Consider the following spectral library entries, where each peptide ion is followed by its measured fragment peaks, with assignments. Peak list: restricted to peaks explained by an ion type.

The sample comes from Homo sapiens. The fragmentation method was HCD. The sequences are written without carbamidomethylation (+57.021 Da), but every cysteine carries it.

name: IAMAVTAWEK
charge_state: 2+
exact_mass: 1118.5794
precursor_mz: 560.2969
ms2:
  129.102: 27  # y1-H2O
  130.086: 18  # y1-NH3
  143.118: 27  # int AV-CO
  147.113: 26  # y1
  155.081: 4  # int TA-H2O
  157.133: 84  # a2
  159.091: 6  # imm(W)
  171.113: 8  # int AV
  173.092: 4  # int TA
  173.129: 4  # int VT-CO
  175.090: 18  # int AM-CO
  185.128: 91  # b2
  201.122: 6  # int VT
  203.085: 26  # int AM
  254.149: 6  # int AVT-H2O
  258.145: 6  # y2-H2O
  272.162: 6  # int AVT
  274.121: 4  # int AMA
  276.156: 5  # y2
  316.168: 10  # b3
  343.198: 7  # int AVTA
  462.233: 35  # y3
  533.270: 32  # y4
  634.318: 61  # y5
  733.385: 56  # y6
  804.424: 90  # y7
  935.464: 100  # y8
  1006.505: 55  # y9
Conf.: very strong